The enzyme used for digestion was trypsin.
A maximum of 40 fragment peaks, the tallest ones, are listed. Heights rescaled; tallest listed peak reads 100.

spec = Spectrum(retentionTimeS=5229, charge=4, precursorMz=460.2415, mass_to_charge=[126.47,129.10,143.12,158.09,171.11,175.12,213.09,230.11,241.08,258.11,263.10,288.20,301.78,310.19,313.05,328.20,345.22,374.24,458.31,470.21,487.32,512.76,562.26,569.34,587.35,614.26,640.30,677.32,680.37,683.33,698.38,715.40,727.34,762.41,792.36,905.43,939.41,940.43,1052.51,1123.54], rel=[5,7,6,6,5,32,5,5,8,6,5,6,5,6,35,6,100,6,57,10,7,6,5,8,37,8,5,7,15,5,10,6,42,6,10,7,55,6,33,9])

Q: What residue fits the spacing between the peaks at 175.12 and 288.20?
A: gap=113.08; residue=leucine or isoleucine (L/I); residue mass=113.08

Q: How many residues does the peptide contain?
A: It contains 16 residues.

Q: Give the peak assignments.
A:
* 175.12 = y1 +R
* 288.20 = y2 +I
* 345.22 = y3 +G
* 458.31 = y4 +L
* 587.35 = y5 +E
* 715.40 = y6 +Q
* 263.10 = b2 +FD
* 614.26 = b5 +VDH
* 727.34 = b6 +L
* 939.41 = b8 +PD
* 470.21 = b8^2
* 1052.51 = b9 +L
* 1123.54 = b10 +A
* 562.26 = b10^2
* 158.09 = y1-NH3
* 328.20 = y3-NH3
* 569.34 = y5-H2O
* 698.38 = y6-NH3
* 143.12 = internal-LG-CO
* 171.11 = internal-LG
* 213.09 = internal-PD
* 230.11 = internal-QE-CO
* 258.11 = internal-QE

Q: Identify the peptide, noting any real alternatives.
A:
  FDVDHLPDLAQELGIR 99%

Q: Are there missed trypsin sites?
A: There are none.

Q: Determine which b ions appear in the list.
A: b2, b5, b6, b8, b9 and b10.

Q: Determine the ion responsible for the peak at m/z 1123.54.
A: For m/z 1123.54, the assignment is b10: the first 10 residues (FDVDHLPDLA), charge 1+.

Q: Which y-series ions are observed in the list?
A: y1, y2, y3, y4, y5 and y6.